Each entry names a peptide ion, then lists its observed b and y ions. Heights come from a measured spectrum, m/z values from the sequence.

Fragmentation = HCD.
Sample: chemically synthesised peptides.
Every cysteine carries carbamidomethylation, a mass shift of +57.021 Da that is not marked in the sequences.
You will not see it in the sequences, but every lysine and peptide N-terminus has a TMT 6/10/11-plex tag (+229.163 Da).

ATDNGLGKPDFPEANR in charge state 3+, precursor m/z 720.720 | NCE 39
{1359.722, 2} "y10"
{993.520, 9} "b15++"
{945.442, 29} "y8"
{936.499, 1} "b14++"
{930.476, 5} "y15++"
{900.980, 5} "b13++"
{879.952, 6} "y14++"
{858.452, 6} "b7"
{848.390, 4} "y7"
{836.459, 2} "b12++"
{822.439, 28} "y13++"
{801.430, 7} "b6"
{787.933, 10} "b11++"
{765.417, 5} "y12++"
{736.907, 1} "y11++"
{733.363, 100} "y6"
{714.398, 67} "b10++"
{688.346, 15} "b5"
{680.365, 6} "y10++"
{656.885, 2} "b9++"
{651.854, 3} "y9++"
{631.325, 7} "b4"
{608.359, 37} "b8++"
{586.294, 16} "y5"
{517.282, 69} "b3"
{489.242, 2} "y4"
{402.255, 13} "b2"
{360.199, 30} "y3"
{301.207, 21} "b1"
{289.162, 3} "y2"
{245.124, 1} "y4++"
{175.119, 33} "y1"

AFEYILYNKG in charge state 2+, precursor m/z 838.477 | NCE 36
{1375.746, 17} "y9"
{1243.656, 9} "b8"
{1228.677, 26} "y8"
{1129.613, 19} "b7"
{1099.635, 27} "y7"
{966.550, 60} "b6"
{936.572, 29} "y6"
{853.466, 85} "b5"
{823.488, 60} "y5"
{800.961, 19} "b9++"
{740.382, 100} "b4"
{710.403, 76} "y4"
{577.318, 95} "b3"
{547.340, 54} "y3"
{448.276, 34} "b2"
{433.297, 33} "y2"
{301.207, 74} "b1"

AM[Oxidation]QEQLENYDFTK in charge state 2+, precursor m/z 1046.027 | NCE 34
{1386.710, 12} "y9"
{1258.652, 19} "y8"
{1145.568, 25} "y7"
{1075.529, 6} "b7"
{1016.525, 25} "y6"
{946.487, 12} "b6"
{902.482, 19} "y5"
{833.402, 12} "b5"
{739.419, 25} "y4"
{705.344, 19} "b4"
{624.392, 100} "y3"
{477.323, 31} "y2"
{448.243, 12} "b2"
{376.276, 62} "y1"
{301.207, 38} "b1"

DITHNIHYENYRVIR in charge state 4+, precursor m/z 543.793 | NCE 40
{1112.585, 5} "y8"
{923.515, 7} "b6"
{914.484, 7} "y14++"
{810.431, 14} "b5"
{738.889, 31} "y11++"
{696.388, 14} "b4"
{681.867, 19} "y10++"
{625.325, 57} "y9++"
{559.329, 100} "b3"
{556.796, 50} "y8++"
{538.615, 5} "y12+++"
{530.790, 5} "b7++"
{475.264, 10} "y7++"
{462.261, 5} "b6++"
{458.281, 48} "b2"
{417.219, 14} "y9+++"
{410.743, 12} "y6++"
{405.719, 40} "b5++"
{387.271, 10} "y3"
{353.722, 2} "y5++"
{348.698, 31} "b4++"
{345.197, 50} "b1"
{288.203, 10} "y2"
{175.119, 95} "y1"

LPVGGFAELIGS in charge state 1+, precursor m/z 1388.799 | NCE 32
{1283.756, 14} "b11"
{1226.735, 51} "b10"
{1113.651, 85} "b9"
{1046.552, 20} "y11"
{1000.567, 100} "b8"
{871.524, 31} "b7"
{800.487, 34} "b6"
{653.418, 19} "b5"
{596.397, 16} "b4"
{539.375, 32} "b3"
{440.307, 11} "b2"
{343.254, 73} "b1"

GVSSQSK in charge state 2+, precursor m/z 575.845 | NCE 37
{864.499, 21} "y6"
{775.415, 24} "b6"
{765.430, 82} "y5"
{688.383, 29} "b5"
{678.398, 37} "y4"
{591.366, 24} "y3"
{560.324, 21} "b4"
{473.292, 29} "b3"
{463.308, 39} "y2"
{386.260, 58} "b2"
{376.276, 100} "y1"
{287.192, 34} "b1"

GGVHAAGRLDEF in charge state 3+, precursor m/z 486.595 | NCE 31
{878.437, 37} "y8"
{807.400, 43} "y7"
{736.362, 18} "y6"
{646.849, 19} "b11++"
{582.328, 15} "b10++"
{580.340, 12} "b4"
{508.251, 4} "y9++"
{468.272, 2} "b8++"
{443.282, 67} "b3"
{361.711, 7} "b6++"
{326.192, 26} "b5++"
{290.674, 100} "b4++"
{166.086, 16} "y1"

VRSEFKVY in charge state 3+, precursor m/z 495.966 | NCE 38
{1001.551, 19} "y6"
{914.518, 10} "y5"
{848.483, 52} "b5"
{785.476, 58} "y4"
{701.414, 26} "b4"
{638.407, 65} "y3"
{603.374, 29} "b6++"
{579.329, 13} "y7++"
{572.372, 10} "b3"
{485.340, 6} "b2"
{424.745, 16} "b5++"
{351.211, 100} "b4++"
{329.239, 32} "b1"
{286.690, 16} "b3++"
{281.150, 39} "y2"
{243.174, 55} "b2++"
{182.081, 65} "y1"

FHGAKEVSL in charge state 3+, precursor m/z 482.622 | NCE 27
{932.561, 7} "y7"
{875.540, 4} "y6"
{804.503, 11} "y5"
{657.882, 21} "b8++"
{614.366, 89} "b7++"
{564.832, 100} "b6++"
{514.298, 36} "b2"
{500.311, 46} "b5++"
{466.784, 7} "y7++"
{321.682, 29} "b4++"
{318.202, 4} "y3"
{286.163, 36} "b3++"
{257.652, 36} "b2++"
{219.134, 64} "y2"
{132.102, 18} "y1"
{110.071, 4} "immonium H"